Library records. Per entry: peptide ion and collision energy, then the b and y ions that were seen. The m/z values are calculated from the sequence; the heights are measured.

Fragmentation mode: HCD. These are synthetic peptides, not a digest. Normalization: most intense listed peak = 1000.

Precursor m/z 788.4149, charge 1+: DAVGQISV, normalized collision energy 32
118.09  10 (y1)
187.07  640 (b2)
205.12  190 (y2)
286.14  1000 (b3)
318.20  120 (y3)
343.16  370 (b4)
446.26  20 (y4)
471.22  490 (b5)
584.30  160 (b6)
602.35  10 (y6)
671.34  20 (b7)

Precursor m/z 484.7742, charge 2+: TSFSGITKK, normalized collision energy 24
147.11  180 (y1)
189.09  510 (b2)
275.21  60 (y2)
336.16  50 (b3)
376.26  60 (y3)
390.73  630 (y7++)
423.19  80 (b4)
434.25  410 (y8++)
489.34  40 (y4)
546.36  340 (y5)
593.29  20 (b6)
633.39  630 (y6)
694.34  30 (b7)
780.46  1000 (y7)
822.44  60 (b8)
867.49  160 (y8)

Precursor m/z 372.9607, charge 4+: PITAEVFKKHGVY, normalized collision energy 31
182.08  630 (y1)
211.14  670 (b2)
281.15  60 (y2)
312.19  1000 (b3)
326.52  10 (y8+++)
338.17  20 (y3)
366.21  190 (y6++)
383.23  480 (b4)
436.59  20 (b12+++)
439.75  760 (y7++)
475.23  250 (y4)
489.28  270 (y8++)
512.27  210 (b5)
553.80  60 (y9++)
589.32  50 (y10++)
603.32  230 (y5)
611.34  10 (b6)
639.85  50 (y11++)
731.42  190 (y6)
878.49  90 (y7)

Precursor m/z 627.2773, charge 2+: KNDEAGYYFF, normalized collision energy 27
166.09  510 (y1)
313.15  900 (y2)
358.17  20 (b3)
389.67  20 (b7++)
471.20  20 (b8++)
476.22  30 (y3)
487.21  20 (b4)
558.25  50 (b5)
615.27  70 (b6)
778.34  540 (b7)
896.38  30 (y7)
941.40  1000 (b8)
1088.47  330 (b9)

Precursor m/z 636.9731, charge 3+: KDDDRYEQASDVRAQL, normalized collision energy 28
132.10  68 (y1)
244.13  45 (b2)
359.16  68 (b3)
461.70  159 (b7++)
474.18  45 (b4)
487.30  45 (y4)
525.73  250 (b8++)
561.25  273 (b9++)
586.37  636 (y5)
604.76  91 (b10++)
662.28  409 (b11++)
701.39  159 (y6)
718.37  114 (y12++)
775.88  227 (y13++)
788.43  341 (y7)
825.38  45 (b14++)
833.40  318 (y14++)
859.46  205 (y8)
889.41  45 (b15++)
890.91  1000 (y15++)
922.39  68 (b7)
987.52  45 (y9)

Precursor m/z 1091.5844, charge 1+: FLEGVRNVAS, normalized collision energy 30
261.16  70 (b2)
390.20  40 (y4)
447.22  80 (b4)
546.29  130 (b5)
702.39  1000 (y7)
816.44  100 (b7)
831.43  40 (y8)
915.50  60 (b8)
944.52  20 (y9)
986.54  270 (b9)

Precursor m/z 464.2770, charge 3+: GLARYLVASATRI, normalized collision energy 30
132.10  120 (y1)
171.11  90 (b2)
337.70  60 (b6++)
389.25  190 (y3)
398.25  130 (b4)
460.29  360 (y4)
547.32  930 (y5)
561.31  200 (b5)
610.86  320 (y11++)
618.36  1000 (y6)
674.40  750 (b6)
717.43  200 (y7)
773.47  380 (b7)
844.50  100 (b8)

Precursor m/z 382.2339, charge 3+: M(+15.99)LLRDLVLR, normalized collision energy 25
175.12  98 (y1)
194.14  20 (y3++)
261.13  39 (b2)
288.20  373 (y2)
323.17  39 (b5++)
386.25  196 (y6++)
387.27  294 (y3)
442.79  1000 (y7++)
499.33  451 (y8++)
500.36  39 (y4)
615.38  39 (y5)
645.34  39 (b5)
758.42  20 (b6)

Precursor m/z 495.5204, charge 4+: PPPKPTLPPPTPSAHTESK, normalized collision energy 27
147.11  70 (y1)
195.11  80 (b2)
234.14  150 (y2)
301.15  20 (y5++)
352.18  30 (y10+++)
366.23  260 (b7++)
384.53  160 (y11+++)
414.75  340 (b8++)
416.88  870 (y12+++)
420.26  120 (b4)
428.71  280 (y8++)
463.28  120 (b9++)
464.24  80 (y4)
479.24  60 (y9++)
517.31  30 (b5)
527.76  190 (y10++)
562.33  80 (b11++)
576.29  1000 (y11++)
595.66  20 (y17+++)
601.29  60 (y5)
624.81  720 (y12++)
628.01  60 (y18+++)
672.33  80 (y6)
731.45  360 (b7)
759.36  60 (y7)
856.42  330 (y8)
957.46  30 (y9)
1054.52  90 (y10)
1151.57  30 (y11)

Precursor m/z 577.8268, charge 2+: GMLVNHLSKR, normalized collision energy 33
175.12  350 (y1)
189.07  380 (b2)
302.15  710 (b3)
303.21  50 (y2)
320.70  100 (y5++)
377.72  270 (y6++)
390.25  260 (y3)
401.22  90 (b4)
427.25  340 (y7++)
483.80  520 (y8++)
503.33  290 (y4)
549.32  90 (y9++)
640.39  430 (y5)
652.32  90 (b6)
754.43  1000 (y6)
765.41  110 (b7)
852.44  20 (b8)
853.50  570 (y7)
966.58  200 (y8)
980.53  50 (b9)

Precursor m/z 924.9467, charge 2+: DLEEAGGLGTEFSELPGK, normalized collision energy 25
147.11  30 (y1)
204.13  50 (y2)
229.12  150 (b2)
301.19  1000 (y3)
358.16  140 (b3)
414.27  160 (y4)
487.20  130 (b4)
543.31  30 (y5)
558.24  110 (b5)
615.26  50 (b6)
630.35  70 (y6)
672.28  120 (b7)
681.85  20 (y14++)
746.37  20 (y15++)
777.41  70 (y7)
785.37  140 (b8)
810.89  40 (y16++)
842.39  30 (b9)
906.46  60 (y8)
943.44  20 (b10)
1007.50  70 (y9)
1064.53  410 (y10)
1072.48  20 (b11)
1177.61  80 (y11)
1219.55  20 (b12)
1234.63  120 (y12)
1291.65  310 (y13)
1362.69  140 (y14)
1435.62  30 (b14)
1491.73  50 (y15)
1548.71  60 (b15)

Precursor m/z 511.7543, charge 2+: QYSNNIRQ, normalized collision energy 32
147.08  80 (y1)
292.13  50 (b2)
303.18  260 (y2)
416.26  180 (y3)
438.72  170 (b7++)
530.30  210 (y4)
644.35  260 (y5)
731.38  1000 (y6)
894.44  170 (y7)

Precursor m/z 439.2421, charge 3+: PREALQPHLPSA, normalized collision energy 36
177.09  100 (y2)
192.11  20 (b3++)
227.62  80 (b4++)
254.16  70 (b2)
274.14  80 (y3)
284.17  30 (b5++)
348.20  420 (b6++)
383.20  80 (b3)
387.22  40 (y4)
396.72  140 (b7++)
454.24  410 (b4)
465.25  550 (b8++)
521.79  90 (b9++)
567.32  470 (b5)
570.32  10 (b10++)
621.34  50 (y6)
695.38  1000 (b6)
792.44  40 (b7)
929.50  70 (b8)